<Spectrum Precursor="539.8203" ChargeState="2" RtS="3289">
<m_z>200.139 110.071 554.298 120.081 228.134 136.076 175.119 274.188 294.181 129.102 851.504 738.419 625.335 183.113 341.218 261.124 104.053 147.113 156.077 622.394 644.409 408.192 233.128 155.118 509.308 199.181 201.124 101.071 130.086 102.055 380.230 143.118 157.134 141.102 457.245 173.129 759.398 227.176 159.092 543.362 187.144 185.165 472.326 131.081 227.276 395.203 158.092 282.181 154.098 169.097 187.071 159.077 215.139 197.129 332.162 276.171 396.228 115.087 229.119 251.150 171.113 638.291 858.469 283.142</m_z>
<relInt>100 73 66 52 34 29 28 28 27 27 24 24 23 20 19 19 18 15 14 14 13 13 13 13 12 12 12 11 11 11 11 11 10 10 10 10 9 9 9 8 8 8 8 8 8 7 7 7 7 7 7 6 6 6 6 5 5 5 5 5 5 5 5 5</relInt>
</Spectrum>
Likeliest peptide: NLLLAPYFK
Match probability: 99%
Formula: C54H83N11O12
Precursor mass error: +3.5 ppm
Backbone bonds with an ion: 7 of 8
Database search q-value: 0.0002
Measured neutral mass: 1077.626 Da
Termini: one end was not made by the enzyme
Stretches of unproven order: N1-L2
Annotated peaks: {"147.113": "y1", "294.181": "y2", "457.245": "y3", "554.298": "y4", "625.335": "y5", "738.419": "y6", "851.504": "y7", "228.134": "b2", "341.218": "b3", "622.394": "b6", "129.102": "y1-H2O", "130.086": "y1-NH3", "276.171": "y2-H2O", "200.139": "a2", "141.102": "internal AP-CO", "169.097": "internal AP", "199.181": "internal LL-CO", "227.176": "internal LL", "233.128": "internal PY-CO", "261.124": "internal PY", "282.181": "internal LAP", "332.162": "internal APY", "408.192": "internal PYF", "120.081": "imm(F)", "136.076": "imm(Y)"}

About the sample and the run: Digestion of the proteins employed trypsin. Fragmented using HCD.